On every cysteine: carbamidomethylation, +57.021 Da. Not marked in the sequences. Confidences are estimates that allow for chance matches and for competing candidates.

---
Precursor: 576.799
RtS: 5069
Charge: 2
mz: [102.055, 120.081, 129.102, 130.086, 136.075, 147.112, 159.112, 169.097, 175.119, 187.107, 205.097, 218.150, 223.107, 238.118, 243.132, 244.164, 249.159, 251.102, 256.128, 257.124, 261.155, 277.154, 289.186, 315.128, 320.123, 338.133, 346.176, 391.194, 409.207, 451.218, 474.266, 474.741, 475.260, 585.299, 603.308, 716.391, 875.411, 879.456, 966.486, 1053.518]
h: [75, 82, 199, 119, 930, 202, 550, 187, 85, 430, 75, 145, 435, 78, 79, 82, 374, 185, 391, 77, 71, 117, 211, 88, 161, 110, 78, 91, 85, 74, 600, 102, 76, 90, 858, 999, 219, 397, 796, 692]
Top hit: VSSYLEGQAAK
Reliability: almost certain
Mods: none
Formula: C50H81N13O18
Explained intensity: 90%
Bond coverage: 9 of 10
Protein match: Pro-glucagon (GCG, P01275)
Taxon: Homo sapiens
Order taken from the database: G7-Q8
Ions assigned: 102.055 = immonium E; 129.102 = y1-18; 130.086 = y1-17; 136.075 = immonium Y; 147.112 = y1; 159.112 = a2; 169.097 = b2-18; 187.107 = b2; 218.150 = y2; 223.107 = SY-28 internal; 243.132 = LE internal; 249.159 = YL-28 internal; 251.102 = SY internal; 256.128 = b3-18; 257.124 = GQA internal; 277.154 = YL internal; 289.186 = y3; 315.128 = EGQ internal; 320.123 = SSY-18 internal; 338.133 = SSY internal; 451.218 = SSYL internal; 474.266 = y5; 474.741 = y9-18^2; 585.299 = y6-18; 603.308 = y6; 716.391 = y7; 879.456 = y8; 966.486 = y9; 1053.518 = y10

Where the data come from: Taxonomy: Homo sapiens. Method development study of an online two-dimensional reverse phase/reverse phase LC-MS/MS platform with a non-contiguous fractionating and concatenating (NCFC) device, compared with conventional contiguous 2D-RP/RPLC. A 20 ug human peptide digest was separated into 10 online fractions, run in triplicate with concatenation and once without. Recorded for this sample: fraction: 01. Fragmentation | HCD.